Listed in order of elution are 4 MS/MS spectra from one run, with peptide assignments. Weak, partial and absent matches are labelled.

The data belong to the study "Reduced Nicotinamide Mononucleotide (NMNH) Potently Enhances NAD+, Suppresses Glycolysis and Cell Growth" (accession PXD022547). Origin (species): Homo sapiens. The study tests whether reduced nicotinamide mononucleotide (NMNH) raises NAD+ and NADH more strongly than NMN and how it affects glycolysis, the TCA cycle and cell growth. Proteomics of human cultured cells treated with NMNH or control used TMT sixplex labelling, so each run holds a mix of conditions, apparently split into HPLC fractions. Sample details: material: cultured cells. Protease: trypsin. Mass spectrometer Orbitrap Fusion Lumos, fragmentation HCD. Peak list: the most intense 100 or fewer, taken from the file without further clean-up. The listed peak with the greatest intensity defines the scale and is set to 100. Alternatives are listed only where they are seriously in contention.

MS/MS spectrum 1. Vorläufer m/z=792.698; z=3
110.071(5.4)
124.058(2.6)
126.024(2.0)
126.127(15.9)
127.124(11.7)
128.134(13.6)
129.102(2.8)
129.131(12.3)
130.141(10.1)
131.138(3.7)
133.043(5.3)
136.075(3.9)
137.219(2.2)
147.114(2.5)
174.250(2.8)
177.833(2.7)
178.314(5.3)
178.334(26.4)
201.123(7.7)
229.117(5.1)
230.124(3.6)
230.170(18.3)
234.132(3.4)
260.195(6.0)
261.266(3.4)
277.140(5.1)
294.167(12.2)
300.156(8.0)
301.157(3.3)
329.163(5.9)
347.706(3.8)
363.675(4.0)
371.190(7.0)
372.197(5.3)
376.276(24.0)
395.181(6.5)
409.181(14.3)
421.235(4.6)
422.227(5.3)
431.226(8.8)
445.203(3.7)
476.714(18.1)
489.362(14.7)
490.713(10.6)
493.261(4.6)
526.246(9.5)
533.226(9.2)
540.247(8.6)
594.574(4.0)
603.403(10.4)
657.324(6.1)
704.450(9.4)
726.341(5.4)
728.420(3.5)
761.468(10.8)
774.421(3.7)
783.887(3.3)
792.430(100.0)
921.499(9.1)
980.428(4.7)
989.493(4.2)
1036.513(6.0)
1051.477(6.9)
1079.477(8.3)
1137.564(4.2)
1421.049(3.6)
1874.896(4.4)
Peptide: HRHPEC[Carbamidomethyl]YVC[Carbamidomethyl]TDC[Carbamidomethyl]GTNLK[TMT6plex]
Conf.: 99%
PTMs: carbamidomethylation on C6, carbamidomethylation on C9, carbamidomethylation on C12 and a TMT 6/10/11-plex tag on K17 | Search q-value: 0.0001 | Protein match: PDZ and LIM domain protein 1 (PDLIM1, O00151) | Residues the ladder does not order: H1-R2, P4-E5
Annotated peaks: [(110.071, "H immonium"), (126.127, "reporter ion"), (127.124, "reporter ion"), (128.134, "reporter ion"), (129.131, "reporter ion"), (130.141, "reporter ion"), (131.138, "reporter ion"), (133.043, "C(cam) immonium"), (136.075, "Y immonium"), (230.170, "cleaved tag"), (277.140, "b2-NH3"), (294.167, "b2"), (329.163, "b5^2"), (376.276, "y1"), (409.181, "b6^2"), (431.226, "b3"), (489.362, "y2"), (490.713, "b7^2"), (540.247, "b8^2"), (603.403, "y3"), (657.324, "b5"), (704.450, "y4"), (761.468, "y5"), (921.499, "y6"), (980.428, "b7"), (1036.513, "y7"), (1079.477, "b8"), (1137.564, "y8")]

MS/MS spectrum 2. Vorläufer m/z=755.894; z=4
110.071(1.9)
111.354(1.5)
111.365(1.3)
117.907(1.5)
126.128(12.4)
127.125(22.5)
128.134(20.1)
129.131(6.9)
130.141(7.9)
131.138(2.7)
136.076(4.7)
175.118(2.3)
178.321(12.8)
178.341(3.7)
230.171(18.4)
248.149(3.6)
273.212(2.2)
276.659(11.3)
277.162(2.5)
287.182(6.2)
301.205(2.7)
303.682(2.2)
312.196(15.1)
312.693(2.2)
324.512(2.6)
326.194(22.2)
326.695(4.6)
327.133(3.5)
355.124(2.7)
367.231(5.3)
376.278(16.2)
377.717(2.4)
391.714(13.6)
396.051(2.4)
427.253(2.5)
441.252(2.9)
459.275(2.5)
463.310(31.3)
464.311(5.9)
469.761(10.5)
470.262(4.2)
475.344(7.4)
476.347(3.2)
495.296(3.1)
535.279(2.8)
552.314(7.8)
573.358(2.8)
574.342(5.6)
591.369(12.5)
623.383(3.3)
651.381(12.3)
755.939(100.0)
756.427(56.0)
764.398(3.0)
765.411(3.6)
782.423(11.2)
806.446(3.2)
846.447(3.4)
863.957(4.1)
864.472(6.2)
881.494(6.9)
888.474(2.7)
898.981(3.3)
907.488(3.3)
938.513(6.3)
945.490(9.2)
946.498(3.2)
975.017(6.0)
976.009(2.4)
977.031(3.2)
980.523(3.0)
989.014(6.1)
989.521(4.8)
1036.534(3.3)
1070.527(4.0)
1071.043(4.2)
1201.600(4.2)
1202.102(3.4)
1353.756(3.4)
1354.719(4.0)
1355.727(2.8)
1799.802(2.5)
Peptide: [TMT6plex]-HQGVMVGMGQK[TMT6plex]DSYVGD[Dehydrated]EAQSK[TMT6plex]
Conf.: 75%
Close rivals: [TMT6plex]-HQGVMVGMGQK[TMT6plex]DSYVGDE[Dehydrated]AQSK[TMT6plex], 15%
Positional isomers that this scan does not fully resolve.
Annotated peaks, taking the likeliest candidate: [(110.071, "H immonium"), (126.128, "reporter ion"), (127.125, "reporter ion"), (128.134, "reporter ion"), (129.131, "reporter ion"), (130.141, "reporter ion"), (131.138, "reporter ion"), (136.076, "Y immonium"), (230.171, "cleaved tag"), (248.149, "b2^2"), (276.659, "b3^2"), (277.162, "b3^2 M+1"), (287.182, "y3-H2O^2"), (326.194, "b4^2"), (326.695, "b4^2 M+1"), (355.124, "internal-GD[Dehydrated]EA"), (367.231, "b1"), (376.278, "y1"), (391.714, "b5^2"), (441.252, "b6^2"), (463.310, "y2"), (464.311, "y2 M+1"), (469.761, "b7^2"), (470.262, "b7^2 M+1"), (495.296, "b2"), (535.279, "b8^2"), (552.314, "b3"), (573.358, "y3-H2O"), (574.342, "y3-NH3"), (591.369, "y3"), (623.383, "a4"), (651.381, "b4"), (782.423, "b5"), (806.446, "b11^2"), (863.957, "b12^2"), (864.472, "b6-NH3"), (881.494, "b6"), (888.474, "y6"), (907.488, "b13^2"), (938.513, "b7"), (945.490, "y7"), (946.498, "y7 M+1"), (989.014, "b14^2"), (989.521, "b14^2 M+1")]

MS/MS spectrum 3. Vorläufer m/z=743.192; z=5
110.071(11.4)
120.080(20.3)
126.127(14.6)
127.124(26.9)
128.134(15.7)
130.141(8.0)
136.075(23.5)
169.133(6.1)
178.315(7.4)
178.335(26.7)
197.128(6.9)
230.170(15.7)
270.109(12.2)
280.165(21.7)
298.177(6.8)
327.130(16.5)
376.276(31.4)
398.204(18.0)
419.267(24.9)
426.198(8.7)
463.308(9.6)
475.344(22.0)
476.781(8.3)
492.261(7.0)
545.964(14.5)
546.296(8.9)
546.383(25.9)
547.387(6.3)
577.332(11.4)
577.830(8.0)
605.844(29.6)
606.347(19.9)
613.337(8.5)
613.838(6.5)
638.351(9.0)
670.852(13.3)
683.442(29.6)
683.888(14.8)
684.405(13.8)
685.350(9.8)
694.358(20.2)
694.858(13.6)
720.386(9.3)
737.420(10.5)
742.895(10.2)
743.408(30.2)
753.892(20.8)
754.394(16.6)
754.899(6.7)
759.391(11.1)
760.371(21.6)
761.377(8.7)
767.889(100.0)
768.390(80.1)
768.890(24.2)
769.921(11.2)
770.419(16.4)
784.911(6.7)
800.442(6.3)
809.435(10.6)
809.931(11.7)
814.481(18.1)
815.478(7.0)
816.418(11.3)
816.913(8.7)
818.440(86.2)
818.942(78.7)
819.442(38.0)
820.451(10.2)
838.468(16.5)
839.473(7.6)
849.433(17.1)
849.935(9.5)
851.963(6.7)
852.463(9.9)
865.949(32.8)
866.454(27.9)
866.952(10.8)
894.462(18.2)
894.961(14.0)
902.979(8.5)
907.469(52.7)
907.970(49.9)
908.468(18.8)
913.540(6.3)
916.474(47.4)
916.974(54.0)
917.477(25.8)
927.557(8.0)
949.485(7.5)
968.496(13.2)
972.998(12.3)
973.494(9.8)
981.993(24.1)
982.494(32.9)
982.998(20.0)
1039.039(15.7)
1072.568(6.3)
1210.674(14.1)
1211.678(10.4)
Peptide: [TMT6plex]-SQAEDVRVEGSFPVTMLPGDGVGPELMHAVK[TMT6plex] isolated at M+1
Conf.: 99%
PTMs: a TMT 6/10/11-plex tag on the N-terminus and a TMT 6/10/11-plex tag on K31 | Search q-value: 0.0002 | Protein match: Isocitrate dehydrogenase [NAD] subunit beta, mitochondrial (IDH3B, O43837) | Residues the ladder does not order: S1-D5, V6-S11, G19-D20, G21-V22, P24-E25
Annotated peaks: [(110.071, "H immonium"), (120.080, "F immonium"), (126.127, "reporter ion"), (127.124, "reporter ion"), (128.134, "reporter ion"), (130.141, "reporter ion"), (169.133, "internal-PV-CO"), (197.128, "internal-PV"), (230.170, "cleaved tag"), (270.109, "internal-PGD"), (280.165, "internal-PVT-H2O"), (298.177, "internal-PVT"), (327.130, "internal-PGDG"), (376.276, "y1"), (426.198, "internal-PGDGV"), (475.344, "y2"), (545.964, "y14^3"), (546.296, "y14^3 M+1"), (546.383, "y3"), (547.387, "y3 M+1"), (577.332, "y8^2"), (577.830, "y8^2 M+1"), (605.844, "y9^2"), (606.347, "y9^2 M+1"), (683.442, "y4"), (683.888, "y11^2"), (685.350, "b11-H2O^2"), (694.358, "b11^2"), (694.858, "b11^2 M+1"), (760.371, "b5"), (761.377, "b5 M+1"), (767.889, "b12^2"), (768.390, "b12^2 M+1"), (768.890, "b12^2 M+2"), (769.921, "y13^2"), (770.419, "y13^2 M+1"), (809.435, "y14-H2O^2"), (809.931, "y14-NH3^2"), (814.481, "y5"), (815.478, "y5 M+1"), (816.418, "b13^2"), (816.913, "b13^2 M+1"), (818.440, "y14^2"), (818.942, "y14^2 M+1"), (819.442, "y14^2 M+2"), (865.949, "b14^2"), (866.454, "b14^2 M+1"), (866.952, "b14^2 M+2"), (907.469, "b15-H2O^2"), (907.970, "b15-H2O^2 M+1"), (908.468, "b15-H2O^2 M+2"), (916.474, "b15^2"), (916.974, "b15^2 M+1"), (917.477, "b15^2 M+2"), (927.557, "y6"), (972.998, "b16-H2O^2"), (973.494, "b16-H2O^2 M+1"), (981.993, "b16^2"), (982.494, "b16^2 M+1"), (982.998, "b16^2 M+2"), (1210.674, "y9"), (1211.678, "y9 M+1")]

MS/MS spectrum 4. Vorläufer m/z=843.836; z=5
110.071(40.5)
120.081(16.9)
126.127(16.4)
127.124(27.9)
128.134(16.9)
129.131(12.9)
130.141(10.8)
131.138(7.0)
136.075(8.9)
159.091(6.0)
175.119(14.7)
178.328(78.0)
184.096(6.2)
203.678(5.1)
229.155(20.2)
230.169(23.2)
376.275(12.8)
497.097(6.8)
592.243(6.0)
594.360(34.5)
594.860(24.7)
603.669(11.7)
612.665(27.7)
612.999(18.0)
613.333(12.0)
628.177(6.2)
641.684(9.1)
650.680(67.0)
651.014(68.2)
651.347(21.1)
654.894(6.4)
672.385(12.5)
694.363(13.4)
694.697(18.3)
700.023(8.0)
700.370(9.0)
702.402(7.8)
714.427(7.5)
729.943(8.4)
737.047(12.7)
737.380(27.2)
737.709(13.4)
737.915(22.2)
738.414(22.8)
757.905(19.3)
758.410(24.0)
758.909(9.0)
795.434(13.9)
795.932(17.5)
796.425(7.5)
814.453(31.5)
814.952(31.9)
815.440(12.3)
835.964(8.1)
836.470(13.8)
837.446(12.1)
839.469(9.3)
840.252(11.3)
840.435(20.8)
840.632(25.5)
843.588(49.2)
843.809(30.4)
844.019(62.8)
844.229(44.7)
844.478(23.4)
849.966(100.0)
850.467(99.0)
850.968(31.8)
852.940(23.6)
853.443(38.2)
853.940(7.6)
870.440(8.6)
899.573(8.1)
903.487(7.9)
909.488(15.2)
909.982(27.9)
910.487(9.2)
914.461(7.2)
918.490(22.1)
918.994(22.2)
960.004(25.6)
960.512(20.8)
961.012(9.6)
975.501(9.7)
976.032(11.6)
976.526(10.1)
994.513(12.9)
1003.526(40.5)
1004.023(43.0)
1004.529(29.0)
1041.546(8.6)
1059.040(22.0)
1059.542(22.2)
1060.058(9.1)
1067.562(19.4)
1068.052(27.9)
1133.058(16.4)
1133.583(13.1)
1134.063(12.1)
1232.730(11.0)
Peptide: [TMT6plex]-NLSQILSDREEIAHNMQSTLDDATDAWGIK[TMT6plex]VER isolated at M+1
Conf.: 98%
PTMs: a TMT 6/10/11-plex tag on the N-terminus and a TMT 6/10/11-plex tag on K30 | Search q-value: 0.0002 | Protein match: Stomatin (STOM, P27105) | Residues the ladder does not order: N1-Q4, I5-E11, T24-D25, A26-E32
Annotated peaks: [(110.071, "H immonium"), (126.127, "reporter ion"), (127.124, "reporter ion"), (128.134, "reporter ion"), (129.131, "reporter ion"), (130.141, "reporter ion"), (131.138, "reporter ion"), (159.091, "W immonium"), (175.119, "y1"), (230.169, "cleaved tag"), (594.360, "y8^2"), (594.860, "y8^2 M+1"), (612.665, "b14^3"), (612.999, "b14^3 M+1"), (613.333, "b14^3 M+2"), (650.680, "b15^3"), (651.014, "b15^3 M+1"), (651.347, "b15^3 M+2"), (672.385, "b4"), (694.363, "b16^3"), (694.697, "b16^3 M+1"), (702.402, "y10^2"), (737.047, "b17^3"), (737.380, "b17^3 M+1"), (737.709, "b17^3 M+2"), (737.915, "y11^2"), (738.414, "y11^2 M+1"), (757.905, "b11^2"), (758.410, "b11^2 M+1"), (758.909, "b11^2 M+2"), (795.434, "y12^2"), (795.932, "y12^2 M+1"), (814.453, "b12^2"), (814.952, "b12^2 M+1"), (837.446, "b20^3"), (849.966, "b13^2"), (850.467, "b13^2 M+1"), (850.968, "b13^2 M+2"), (852.940, "y13^2"), (853.443, "y13^2 M+1"), (853.940, "y13^2 M+2"), (909.488, "y14^2"), (909.982, "b14-NH3^2"), (910.487, "b14-NH3^2 M+1"), (918.490, "b14^2"), (918.994, "b14^2 M+1"), (960.004, "y15^2"), (960.512, "y15^2 M+1"), (961.012, "y15^2 M+2"), (975.501, "b15^2"), (994.513, "y16-H2O^2"), (1003.526, "y16^2"), (1004.023, "y16^2 M+1"), (1004.529, "y16^2 M+2"), (1059.040, "y17-NH3^2"), (1059.542, "y17-NH3^2 M+1"), (1067.562, "y17^2"), (1133.058, "y18^2")]